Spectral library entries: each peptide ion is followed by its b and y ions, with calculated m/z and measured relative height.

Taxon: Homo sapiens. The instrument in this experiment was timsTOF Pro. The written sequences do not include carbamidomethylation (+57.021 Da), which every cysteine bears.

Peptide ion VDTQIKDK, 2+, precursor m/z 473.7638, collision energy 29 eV
> 262.140 ... 5488 "y2"
> 390.235 ... 9999 "y3"
> 444.209 ... 6459 "b4"
> 631.377 ... 2256 "y5"
> 732.425 ... 6972 "y6"
> 847.452 ... 8974 "y7"

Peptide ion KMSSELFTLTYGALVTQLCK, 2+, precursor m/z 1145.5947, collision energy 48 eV
> 307.143 ... 3645 "y2"
> 420.228 ... 8129 "y3"
> 649.334 ... 9999 "y5"
> 861.486 ... 7197 "y7"
> 924.450 ... 7197 "b8"
> 932.523 ... 9159 "y8"
> 1037.534 ... 5512 "b9"

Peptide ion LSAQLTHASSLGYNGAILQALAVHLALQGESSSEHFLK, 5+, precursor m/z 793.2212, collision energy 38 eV
> 407.265 ... 9599 "y3"
> 467.735 ... 8925 "y8^2+"
> 544.324 ... 8588 "y4"
> 583.812 ... 4631 "b12^2+"
> 681.338 ... 7851 "y12^2+"
> 750.876 ... 7182 "b15^2+"
> 760.399 ... 8588 "y6"
> 842.936 ... 5908 "b17^2+"
> 891.463 ... 6777 "y16^2+"
> 909.479 ... 604 "b9"
> 934.463 ... 6176 "y8"
> 983.523 ... 8993 "y18^2+"
> 996.511 ... 2820 "b10"
> 1019.042 ... 6240 "y19^2+"
> 1063.505 ... 3557 "y9"
> 1083.071 ... 9999 "y20^2+"
> 1120.527 ... 1477 "y10"
> 1139.613 ... 6308 "y21^2+"
> 1140.621 ... 7114 "b23^2+"
> 1166.616 ... 5571 "b12"
> 1196.155 ... 6777 "y22^2+"
> 1248.585 ... 2885 "y11"
> 1361.670 ... 2147 "y12"
> 1443.723 ... 2416 "b14"

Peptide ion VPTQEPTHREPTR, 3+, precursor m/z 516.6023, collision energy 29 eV
> 373.219 ... 5473 "y3"
> 398.215 ... 5390 "y6^2+"
> 497.265 ... 4196 "y8^2+"
> 561.786 ... 5966 "y9^2+"
> 625.815 ... 4772 "y10^2+"
> 658.363 ... 1235 "y5"
> 676.339 ... 9999 "y11^2+"
> 724.866 ... 4938 "y12^2+"
> 993.522 ... 1440 "y8"
> 1122.565 ... 2140 "y9"